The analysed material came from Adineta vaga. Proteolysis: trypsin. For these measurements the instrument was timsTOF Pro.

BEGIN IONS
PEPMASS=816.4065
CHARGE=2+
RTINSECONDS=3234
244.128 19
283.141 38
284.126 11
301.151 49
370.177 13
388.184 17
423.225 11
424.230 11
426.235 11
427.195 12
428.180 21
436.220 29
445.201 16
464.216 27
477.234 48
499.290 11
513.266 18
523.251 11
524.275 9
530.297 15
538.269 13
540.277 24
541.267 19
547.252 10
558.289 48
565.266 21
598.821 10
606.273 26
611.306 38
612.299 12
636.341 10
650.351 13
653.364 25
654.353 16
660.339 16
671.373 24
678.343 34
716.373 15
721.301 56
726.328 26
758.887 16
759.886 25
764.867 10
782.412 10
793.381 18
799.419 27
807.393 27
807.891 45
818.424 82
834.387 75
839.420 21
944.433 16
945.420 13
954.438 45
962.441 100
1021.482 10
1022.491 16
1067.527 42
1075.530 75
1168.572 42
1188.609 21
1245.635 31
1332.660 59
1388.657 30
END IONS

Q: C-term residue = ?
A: That is lysine (K).

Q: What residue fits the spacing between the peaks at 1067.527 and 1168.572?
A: For a gap of 101.045, the match is threonine (T), with residue mass 101.048.

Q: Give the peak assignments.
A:
mz,ion
423.225,y_3 +FEK
524.275,y_4 +T
611.306,y_5 +S
726.328,y_6 +D
839.420,y_7 +I
954.438,y_8 +D
1067.527,y_9 +I
1168.572,y_10 +T
1388.657,y_12 +GY
758.887,y_13(2+) +K
244.128,b_2 +DK
301.151,b_3 +G
464.216,b_4 +Y
565.266,b_5 +T
678.343,b_6 +I
793.381,b_7 +D
1021.482,b_9 +ID
283.141,b_3-H2O
284.126,b_3-NH3
547.252,b_5-H2O
660.339,b_6-H2O
388.184,b_7-H2O(2+)
436.220,a_4
650.351,a_6
807.393,parent-H2O(2+)
807.891,parent-NH3(2+)

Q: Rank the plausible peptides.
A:
#1 DKGYTIDIDSTFEK (prob. 90%)

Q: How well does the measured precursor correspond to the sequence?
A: We calculate m/z 816.3936, so the error is +15.8 ppm.

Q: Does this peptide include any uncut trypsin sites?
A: 1, after K2.

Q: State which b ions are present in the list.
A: b2, b3, b4, b5, b6, b7 and b9.